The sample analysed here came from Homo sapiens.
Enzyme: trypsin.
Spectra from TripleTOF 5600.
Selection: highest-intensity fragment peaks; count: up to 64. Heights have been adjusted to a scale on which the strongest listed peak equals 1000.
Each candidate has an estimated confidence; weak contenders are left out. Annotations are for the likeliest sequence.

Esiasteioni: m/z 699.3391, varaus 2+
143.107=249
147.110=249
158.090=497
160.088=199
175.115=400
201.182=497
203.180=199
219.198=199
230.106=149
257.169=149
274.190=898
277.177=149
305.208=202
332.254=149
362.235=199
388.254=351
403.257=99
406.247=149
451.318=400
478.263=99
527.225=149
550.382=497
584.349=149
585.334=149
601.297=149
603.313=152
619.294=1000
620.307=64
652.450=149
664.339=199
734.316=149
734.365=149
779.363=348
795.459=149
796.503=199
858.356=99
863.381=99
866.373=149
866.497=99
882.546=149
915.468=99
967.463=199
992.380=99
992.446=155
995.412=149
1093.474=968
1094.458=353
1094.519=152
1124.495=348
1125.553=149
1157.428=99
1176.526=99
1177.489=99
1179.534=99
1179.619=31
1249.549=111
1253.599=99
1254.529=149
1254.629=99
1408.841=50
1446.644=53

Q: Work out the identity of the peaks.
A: y1 (175.115), y2 (274.190), y5 (619.294), y6 (734.316), y7 (863.381), b3 (664.339), b4 (779.363), b7 (1124.495), y1-17 (158.090), y5-18 (601.297), cleaved tag (305.208)

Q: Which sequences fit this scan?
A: (+304.21)-TEEDSEEVR
Confidence: probable, 95%

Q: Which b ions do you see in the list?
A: b3, b4 and b7.